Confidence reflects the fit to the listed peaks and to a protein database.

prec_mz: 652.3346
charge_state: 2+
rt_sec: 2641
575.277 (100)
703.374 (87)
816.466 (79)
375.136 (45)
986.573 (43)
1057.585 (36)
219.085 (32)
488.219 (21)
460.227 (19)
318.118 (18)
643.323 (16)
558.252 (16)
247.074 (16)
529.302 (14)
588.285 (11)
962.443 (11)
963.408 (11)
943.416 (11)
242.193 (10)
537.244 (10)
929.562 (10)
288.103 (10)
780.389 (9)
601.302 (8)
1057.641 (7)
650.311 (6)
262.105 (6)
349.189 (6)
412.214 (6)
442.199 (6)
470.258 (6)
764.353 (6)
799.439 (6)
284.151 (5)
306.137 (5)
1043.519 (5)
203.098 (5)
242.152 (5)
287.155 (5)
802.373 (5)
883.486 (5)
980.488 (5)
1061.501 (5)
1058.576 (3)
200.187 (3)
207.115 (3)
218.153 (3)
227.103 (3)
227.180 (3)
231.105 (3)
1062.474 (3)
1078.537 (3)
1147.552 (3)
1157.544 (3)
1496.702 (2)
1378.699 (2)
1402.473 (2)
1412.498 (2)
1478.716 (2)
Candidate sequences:
#1 DMAGLLKPESSR (0.99)
Elemental formula: C54H94N16O19S
Calculated mass: 1302.6602 Da
Precursor error: -4.2 ppm
Matched intensity: 63%
Bond coverage: 7 of 11
Measured neutral mass: 1302.655 Da
Peak labels: y3 +SSR (349.189), y5 +PE (575.277), y6 +K (703.374), y7 +L (816.466), y9 +GL (986.573), y10 +A (1057.585), y10 2+ (529.302), b2 +DM (247.074), b4 +AG (375.136), b5 +L (488.219), b6 +L (601.302), y5-NH3 (558.252), y7-NH3 (799.439), parent-H2O 2+ (643.323), int. PE (227.103), int. AGL (242.152)

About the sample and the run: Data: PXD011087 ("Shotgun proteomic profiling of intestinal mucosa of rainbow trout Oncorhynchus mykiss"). Biological source: Oncorhynchus mykiss. Conditions of this sample: material: posterior intestinal mucosa; treatment: Yersinia ruckeri biotype 1 (CSF007-82) bath exposure; time: 3 days post exposure; extract: FASP tryptic digest. Digested with trypsin. Data were collected on TripleTOF 5600.